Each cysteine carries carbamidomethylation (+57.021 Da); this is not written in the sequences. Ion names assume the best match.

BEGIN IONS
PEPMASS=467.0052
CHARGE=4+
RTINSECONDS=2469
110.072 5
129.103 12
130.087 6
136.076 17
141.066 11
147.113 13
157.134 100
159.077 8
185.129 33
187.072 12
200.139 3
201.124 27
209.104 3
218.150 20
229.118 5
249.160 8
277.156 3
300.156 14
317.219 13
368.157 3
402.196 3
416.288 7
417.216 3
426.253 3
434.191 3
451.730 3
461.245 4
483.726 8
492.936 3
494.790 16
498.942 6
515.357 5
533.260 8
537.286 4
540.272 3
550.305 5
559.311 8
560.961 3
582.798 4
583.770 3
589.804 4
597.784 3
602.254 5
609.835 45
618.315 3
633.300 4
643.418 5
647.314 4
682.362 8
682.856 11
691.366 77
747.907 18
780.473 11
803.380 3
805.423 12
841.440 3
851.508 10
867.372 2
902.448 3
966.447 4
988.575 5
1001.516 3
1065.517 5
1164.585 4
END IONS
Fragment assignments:
mz,ion
110.072,immonium H
129.103,y1-H2O
130.087,y1-NH3
136.076,immonium Y
147.113,y1
157.134,a2
159.077,int AD-CO
185.129,b2
187.072,int AD
200.139,y2-H2O
201.124,y2-NH3
209.104,int HA
218.150,y2
229.118,int DI
249.160,int IY-CO
277.156,int IY
300.156,int LAD
317.219,y3
368.157,int TEH
416.288,y4
461.245,y12+++
494.790,y9++
498.942,y13+++
515.357,y5
537.286,y14+++
550.305,y10-H2O++
559.311,y10++
560.961,y15+++
609.835,y11++
643.418,y6
682.362,y12-H2O++
682.856,y12-NH3++
691.366,y12++
747.907,y13++
780.473,y7
805.423,y14++
851.508,y8
988.575,y9
Peptide matches:
- ALADIYTEHAHQVVVAK (confidence 99%)
Mods: none
Chemical formula: C84H133N23O25
Calculated monoisotopic mass: 1863.9843 Da
Precursor error: +4.0 ppm
Share of listed intensity explained: 84%
Bond coverage: 15 of 16
Species: Homo sapiens

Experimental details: In terms of species, the sample is from Homo sapiens. The method of fragmentation was HCD.